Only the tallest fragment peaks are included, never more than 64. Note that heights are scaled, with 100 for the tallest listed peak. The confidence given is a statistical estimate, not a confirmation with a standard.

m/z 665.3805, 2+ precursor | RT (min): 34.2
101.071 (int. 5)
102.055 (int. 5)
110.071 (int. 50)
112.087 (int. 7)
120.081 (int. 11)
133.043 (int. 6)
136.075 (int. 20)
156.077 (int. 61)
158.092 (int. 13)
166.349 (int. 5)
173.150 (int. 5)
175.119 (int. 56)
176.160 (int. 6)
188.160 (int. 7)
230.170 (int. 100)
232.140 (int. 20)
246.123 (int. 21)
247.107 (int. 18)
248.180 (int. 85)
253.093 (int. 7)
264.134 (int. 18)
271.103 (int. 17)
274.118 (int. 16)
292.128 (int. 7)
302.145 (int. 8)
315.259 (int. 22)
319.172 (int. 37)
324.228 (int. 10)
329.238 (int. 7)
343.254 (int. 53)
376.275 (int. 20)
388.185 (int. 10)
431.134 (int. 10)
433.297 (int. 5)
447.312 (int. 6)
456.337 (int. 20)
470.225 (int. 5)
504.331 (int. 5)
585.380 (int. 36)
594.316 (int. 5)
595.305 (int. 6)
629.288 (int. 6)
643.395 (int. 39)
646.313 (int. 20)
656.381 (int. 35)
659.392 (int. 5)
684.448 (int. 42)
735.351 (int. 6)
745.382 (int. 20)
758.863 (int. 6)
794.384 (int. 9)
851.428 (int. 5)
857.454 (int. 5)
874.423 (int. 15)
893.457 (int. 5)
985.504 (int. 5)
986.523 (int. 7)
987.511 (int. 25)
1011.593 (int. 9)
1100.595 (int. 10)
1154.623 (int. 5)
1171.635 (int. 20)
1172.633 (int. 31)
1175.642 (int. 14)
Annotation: 175.119 (y1), 319.172 (y3), 646.313 (y6), 745.382 (y7), 874.423 (y8), 987.511 (y9), 343.254 (b1), 456.337 (b2), 585.380 (b3), 684.448 (b4), 1011.593 (b7), 158.092 (y1-NH3), 302.145 (y3-NH3), 629.288 (y6-NH3), 315.259 (a1), 656.381 (parent-H2O^2), 102.055 (immonium E), 112.087 (immonium R-NH3), 230.170 (whole tag)
Candidate sequences:
1) [+229.1629]-LIEVPTEGSR (prob. 0.99)
PTMs: a TMT 6/10/11-plex tag on the N-terminus
Calculated monoisotopic mass: 1328.7503 Da
Precursor error: -2.9 ppm
Backbone bonds with an ion: 6 of 9
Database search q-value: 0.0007
From protein: Uncharacterized protein (DQK91_08415, A0A6P1ZKZ8)
Location: 559-568
Taxon: Oceanidesulfovibrio marinus
Neutral mass: 1328.746 Da

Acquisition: Origin (species): Oceanidesulfovibrio marinus. Recorded for this sample: run type: fraction series; strain: CS1; material: cells. Peptides were produced with trypsin as the protease. MS2 spectra: HCD, acquired on Q Exactive Plus.